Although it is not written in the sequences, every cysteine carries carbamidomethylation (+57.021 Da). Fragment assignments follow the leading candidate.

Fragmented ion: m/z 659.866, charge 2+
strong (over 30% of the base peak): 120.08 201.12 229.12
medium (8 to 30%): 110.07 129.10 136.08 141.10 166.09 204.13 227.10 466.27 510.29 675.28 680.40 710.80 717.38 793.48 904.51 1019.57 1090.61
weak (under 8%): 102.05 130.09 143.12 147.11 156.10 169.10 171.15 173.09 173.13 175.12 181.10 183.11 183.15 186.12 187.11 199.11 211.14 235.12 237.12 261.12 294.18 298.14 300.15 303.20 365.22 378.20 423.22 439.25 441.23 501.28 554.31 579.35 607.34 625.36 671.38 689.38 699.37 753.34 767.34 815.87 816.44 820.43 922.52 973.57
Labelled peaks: 147.11 -> y1; 204.13 -> y2; 303.20 -> y3; 466.27 -> y4; 579.35 -> y5; 680.40 -> y6; 793.48 -> y7; 922.52 -> y8; 1019.57 -> y9; 510.29 -> y9++; 1090.61 -> y10; 229.12 -> b2; 300.15 -> b3; 129.10 -> y1-H2O; 130.09 -> y1-NH3; 186.12 -> y2-H2O; 187.11 -> y2-NH3; 904.51 -> y8-H2O; 501.28 -> y9-H2O++; 201.12 -> a2; 141.10 -> AP-CO internal; 169.10 -> AP internal; 199.11 -> PT[+27.9949]-CO internal; 227.10 -> PT[+27.9949] internal; 298.14 -> APT[+27.9949] internal; 378.20 -> TLY internal; 441.23 -> PT[+27.9949]LT internal; 554.31 -> PT[+27.9949]LTL internal; 717.38 -> PT[+27.9949]LTLY internal; 136.08 -> Y immonium
Plausible peptides:
1. DIAPT[+27.9949]LTLYVGK: highly likely
Formula: C61H99N13O19
Backbone bonds with an ion: 10 of 11
Residues whose order the peaks leave open: D1-I2

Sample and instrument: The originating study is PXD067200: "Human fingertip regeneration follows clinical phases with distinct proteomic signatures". Sampled organism(s): Homo sapiens. Experimental condition: material: wound fluid; clinical group: fingertip amputation wound; treatment: silicone finger cap. Proteins were cut into peptides with trypsin. Measured on Q Exactive HF.